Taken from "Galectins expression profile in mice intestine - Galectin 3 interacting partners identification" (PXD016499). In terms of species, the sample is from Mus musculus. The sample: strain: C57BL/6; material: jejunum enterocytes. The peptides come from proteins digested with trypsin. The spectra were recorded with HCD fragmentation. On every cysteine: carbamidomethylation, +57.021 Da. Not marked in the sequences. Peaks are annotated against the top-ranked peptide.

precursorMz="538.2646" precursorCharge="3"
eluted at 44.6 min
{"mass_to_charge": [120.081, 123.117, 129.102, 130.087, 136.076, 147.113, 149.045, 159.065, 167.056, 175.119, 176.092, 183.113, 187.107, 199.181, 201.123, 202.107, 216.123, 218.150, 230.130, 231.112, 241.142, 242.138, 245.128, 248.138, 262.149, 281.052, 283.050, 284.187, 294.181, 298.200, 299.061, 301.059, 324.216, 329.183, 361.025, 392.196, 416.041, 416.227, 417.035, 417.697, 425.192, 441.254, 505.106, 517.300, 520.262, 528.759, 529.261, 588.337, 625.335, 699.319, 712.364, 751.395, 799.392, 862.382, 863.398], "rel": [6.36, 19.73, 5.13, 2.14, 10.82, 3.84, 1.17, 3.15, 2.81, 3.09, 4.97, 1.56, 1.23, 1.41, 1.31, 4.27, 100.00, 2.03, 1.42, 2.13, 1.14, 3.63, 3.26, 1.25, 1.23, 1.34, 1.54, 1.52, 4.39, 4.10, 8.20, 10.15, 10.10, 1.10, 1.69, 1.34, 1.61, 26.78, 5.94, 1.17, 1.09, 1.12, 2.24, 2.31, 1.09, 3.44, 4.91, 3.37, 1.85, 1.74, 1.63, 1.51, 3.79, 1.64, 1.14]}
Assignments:
147.113 y1
218.150 y2
517.300 y5
588.337 y6
751.395 y7
699.319 b7
862.382 b8
129.102 y1-H2O
130.087 y1-NH3
201.123 y2-NH3
329.183 y3-H2O
248.138 a3
120.081 Imm-F
136.076 Imm-Y
Candidate peptides:
1. GAFHTQGYYAAVEAK, probability 0.90
Molecular formula: C74H105N19O22
Monoisotopic mass: 1611.7682 Da
Precursor error: +2.4 ppm
Matched intensity: 15%
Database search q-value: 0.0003